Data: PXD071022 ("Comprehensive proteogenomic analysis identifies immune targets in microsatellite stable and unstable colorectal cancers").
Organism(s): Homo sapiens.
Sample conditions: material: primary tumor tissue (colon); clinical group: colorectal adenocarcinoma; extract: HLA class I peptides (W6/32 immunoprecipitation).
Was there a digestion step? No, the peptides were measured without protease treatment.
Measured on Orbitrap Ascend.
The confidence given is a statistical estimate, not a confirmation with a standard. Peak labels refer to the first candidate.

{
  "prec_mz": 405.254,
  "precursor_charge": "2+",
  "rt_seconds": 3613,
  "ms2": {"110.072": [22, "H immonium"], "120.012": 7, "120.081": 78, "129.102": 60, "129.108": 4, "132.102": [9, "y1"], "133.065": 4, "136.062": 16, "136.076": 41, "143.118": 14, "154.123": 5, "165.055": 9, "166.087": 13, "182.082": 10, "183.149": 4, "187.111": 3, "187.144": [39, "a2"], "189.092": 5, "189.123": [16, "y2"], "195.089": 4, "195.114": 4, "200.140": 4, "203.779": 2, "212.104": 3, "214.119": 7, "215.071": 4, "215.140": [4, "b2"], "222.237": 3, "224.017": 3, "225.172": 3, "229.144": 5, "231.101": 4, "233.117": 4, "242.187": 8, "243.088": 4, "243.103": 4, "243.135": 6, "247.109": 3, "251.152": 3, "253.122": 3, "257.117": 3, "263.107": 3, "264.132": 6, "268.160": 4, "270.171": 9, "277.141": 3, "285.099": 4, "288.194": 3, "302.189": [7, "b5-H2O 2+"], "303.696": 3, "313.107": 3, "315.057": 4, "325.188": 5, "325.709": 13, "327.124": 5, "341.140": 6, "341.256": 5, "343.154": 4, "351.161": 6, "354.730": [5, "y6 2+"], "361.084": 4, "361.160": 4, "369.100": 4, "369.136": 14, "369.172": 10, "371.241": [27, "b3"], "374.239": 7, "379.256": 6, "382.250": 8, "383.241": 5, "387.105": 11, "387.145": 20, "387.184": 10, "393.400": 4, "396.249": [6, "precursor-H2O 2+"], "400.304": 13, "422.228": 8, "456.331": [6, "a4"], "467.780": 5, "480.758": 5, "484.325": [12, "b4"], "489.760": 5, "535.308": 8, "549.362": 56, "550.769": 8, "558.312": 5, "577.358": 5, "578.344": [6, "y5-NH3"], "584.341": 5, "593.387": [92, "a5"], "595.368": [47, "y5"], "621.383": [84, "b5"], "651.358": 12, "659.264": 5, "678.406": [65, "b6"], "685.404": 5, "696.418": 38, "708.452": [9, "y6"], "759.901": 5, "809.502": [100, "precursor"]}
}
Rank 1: TIRIHGL [good]
Modified residues: none
Theoretical neutral mass: 808.4919 Da
Explained intensity: 43%